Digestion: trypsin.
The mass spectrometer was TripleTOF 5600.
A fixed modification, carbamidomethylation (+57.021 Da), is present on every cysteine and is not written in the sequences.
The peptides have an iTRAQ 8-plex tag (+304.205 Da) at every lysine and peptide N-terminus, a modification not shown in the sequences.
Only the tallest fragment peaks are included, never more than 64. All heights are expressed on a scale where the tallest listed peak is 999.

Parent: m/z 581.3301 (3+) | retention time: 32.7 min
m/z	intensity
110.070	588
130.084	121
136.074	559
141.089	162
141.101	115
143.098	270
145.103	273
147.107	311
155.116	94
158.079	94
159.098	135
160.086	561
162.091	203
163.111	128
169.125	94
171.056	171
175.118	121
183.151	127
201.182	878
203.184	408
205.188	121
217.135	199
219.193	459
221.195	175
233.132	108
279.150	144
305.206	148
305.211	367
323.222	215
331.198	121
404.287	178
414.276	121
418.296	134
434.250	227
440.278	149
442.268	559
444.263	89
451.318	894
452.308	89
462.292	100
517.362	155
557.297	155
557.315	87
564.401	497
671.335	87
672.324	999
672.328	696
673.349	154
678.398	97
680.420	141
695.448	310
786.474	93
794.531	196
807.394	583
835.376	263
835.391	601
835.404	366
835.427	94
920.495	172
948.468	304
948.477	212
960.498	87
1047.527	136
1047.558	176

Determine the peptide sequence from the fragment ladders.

The precursor m/z of 581.3301 at charge 3+ translates to a neutral mass of 1740.968 Da.

y ladder, read from the C-terminal end, beginning with water plus a proton (19.018):
y1 451.318: +432.300 = K(+304.21)
y2 564.401: +113.083 = L/I
y3 695.448: +131.047 = M
Intact peptide (MH+) less the final y ion: 1046.53 = a gap (residues unknown)

The b series is read from the N-terminus and starts from a proton (1.007):
b1 442.268: +441.261 = H with the terminal +304.21
b2 557.297: +115.029 = D
b3 672.324: +115.027 = D
b4 835.391: +163.067 = Y
b5 948.477: +113.086 = L/I
b6 1047.527: +99.050 = V
Subtract the last b ion from the whole peptide (MH+, less water): 676.44 = a gap (residues unknown)

So the match is HDDYLVMLK, and its mass works out to 1740.969 Da. Caveat: nothing in these steps tells L from I.

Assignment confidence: 0.99
Peaks accounted for: 110.070 (imm(H)) | 136.074 (imm(Y)) | 279.150 (b2++) | 305.211 (tag ion) | 414.276 (a1) | 442.268 (b1) | 451.318 (y1) | 557.297 (b2) | 564.401 (y2) | 672.324 (b3) | 695.448 (y3) | 807.394 (a4) | 835.391 (b4) | 948.477 (b5) | 1047.527 (b6)